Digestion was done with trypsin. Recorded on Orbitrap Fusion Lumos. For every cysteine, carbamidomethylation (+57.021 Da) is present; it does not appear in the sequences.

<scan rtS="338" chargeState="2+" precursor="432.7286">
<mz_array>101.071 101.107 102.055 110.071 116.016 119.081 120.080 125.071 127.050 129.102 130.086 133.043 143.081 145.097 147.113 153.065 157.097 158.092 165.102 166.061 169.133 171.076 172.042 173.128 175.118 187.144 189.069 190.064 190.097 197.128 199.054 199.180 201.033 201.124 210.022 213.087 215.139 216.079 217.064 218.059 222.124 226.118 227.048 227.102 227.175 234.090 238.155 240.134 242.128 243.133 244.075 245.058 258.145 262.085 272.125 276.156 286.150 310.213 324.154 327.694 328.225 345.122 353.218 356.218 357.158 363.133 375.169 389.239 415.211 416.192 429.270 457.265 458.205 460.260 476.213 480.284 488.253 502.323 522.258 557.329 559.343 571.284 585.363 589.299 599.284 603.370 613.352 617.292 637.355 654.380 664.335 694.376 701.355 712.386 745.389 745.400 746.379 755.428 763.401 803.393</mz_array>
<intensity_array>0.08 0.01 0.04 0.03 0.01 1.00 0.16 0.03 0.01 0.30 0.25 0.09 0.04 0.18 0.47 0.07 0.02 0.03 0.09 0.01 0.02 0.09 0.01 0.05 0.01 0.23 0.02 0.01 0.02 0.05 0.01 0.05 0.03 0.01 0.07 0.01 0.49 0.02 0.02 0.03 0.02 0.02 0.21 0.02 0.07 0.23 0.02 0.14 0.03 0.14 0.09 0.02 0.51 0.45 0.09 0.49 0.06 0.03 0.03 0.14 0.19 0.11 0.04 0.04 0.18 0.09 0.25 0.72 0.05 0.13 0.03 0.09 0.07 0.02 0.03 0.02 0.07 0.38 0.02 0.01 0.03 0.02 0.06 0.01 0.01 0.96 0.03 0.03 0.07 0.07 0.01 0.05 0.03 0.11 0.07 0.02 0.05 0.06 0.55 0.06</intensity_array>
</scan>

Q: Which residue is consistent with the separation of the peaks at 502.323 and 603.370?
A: Peak-to-peak difference 101.047; matches threonine (T), residue mass 101.048.

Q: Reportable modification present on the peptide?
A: The answer is no.

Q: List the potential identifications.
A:
  TCTLLEK, 99%

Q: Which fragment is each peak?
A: 101.107 (imm. K) | 102.055 (imm. E) | 129.102 (y1-18) | 130.086 (y1-17) | 133.043 (imm. C(cam)) | 147.113 (y1) | 187.144 (int TL-28) | 197.128 (int TL-18) | 199.180 (int LL-28) | 215.139 (int TL) | 227.175 (int LL) | 234.090 (a2) | 243.133 (int LE) | 244.075 (b2-18) | 258.145 (y2-18) | 262.085 (b2) | 276.156 (y2) | 310.213 (int TLL-18) | 328.225 (int TLL) | 345.122 (b3-18) | 356.218 (int LLE) | 357.158 (int CTL-18) | 363.133 (b3) | 375.169 (int CTL) | 389.239 (y3) | 457.265 (int TLLE) | 458.205 (b4-18) | 476.213 (b4) | 488.253 (int CTLL) | 502.323 (y4) | 585.363 (y5-18) | 589.299 (b5) | 603.370 (y5) | 745.389 (y6-18) | 746.379 (y6-17) | 763.401 (y6)

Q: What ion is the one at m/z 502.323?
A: m/z 502.323 is due to y4, that is, the last 4 residues (LLEK), charge 1+.